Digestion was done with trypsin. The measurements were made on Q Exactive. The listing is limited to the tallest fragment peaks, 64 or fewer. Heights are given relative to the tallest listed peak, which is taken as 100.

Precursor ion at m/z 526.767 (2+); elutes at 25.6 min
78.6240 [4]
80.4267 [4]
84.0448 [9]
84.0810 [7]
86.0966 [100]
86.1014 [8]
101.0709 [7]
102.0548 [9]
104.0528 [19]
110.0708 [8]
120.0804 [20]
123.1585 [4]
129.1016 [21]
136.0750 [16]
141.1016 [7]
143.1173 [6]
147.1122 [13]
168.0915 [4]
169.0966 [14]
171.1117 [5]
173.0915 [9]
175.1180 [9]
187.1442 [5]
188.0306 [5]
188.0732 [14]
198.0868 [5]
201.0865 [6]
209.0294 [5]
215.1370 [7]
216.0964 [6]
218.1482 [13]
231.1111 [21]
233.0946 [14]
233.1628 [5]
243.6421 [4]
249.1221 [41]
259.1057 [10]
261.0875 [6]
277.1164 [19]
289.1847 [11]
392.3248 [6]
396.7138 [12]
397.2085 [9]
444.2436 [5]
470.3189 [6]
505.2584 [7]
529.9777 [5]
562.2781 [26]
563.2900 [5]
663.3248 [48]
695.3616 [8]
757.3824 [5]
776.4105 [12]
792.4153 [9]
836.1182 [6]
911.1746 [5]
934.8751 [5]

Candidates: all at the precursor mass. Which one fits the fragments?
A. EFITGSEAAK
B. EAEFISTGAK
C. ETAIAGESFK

EFITGSEAAK, listed as A.

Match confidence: strong, 90%
Peak annotations: 86.0966 = imm L/I, 663.3248 = y7, 249.1221 = a2, 562.2781 = y6, 129.1016 = y1-H2O, 120.0804 = imm F, 277.1164 = b2, 147.1122 = y1, 218.1482 = y2, 776.4105 = y8, 289.1847 = y3, 259.1057 = b2-H2O, 84.0448 = imm E-H2O, 173.0915 = internal-EA-CO, 102.0548 = a1, 505.2584 = y5, 215.1370 = internal-IT, 84.0810 = imm K-NH3, 201.0865 = internal-EA, 187.1442 = internal-IT-CO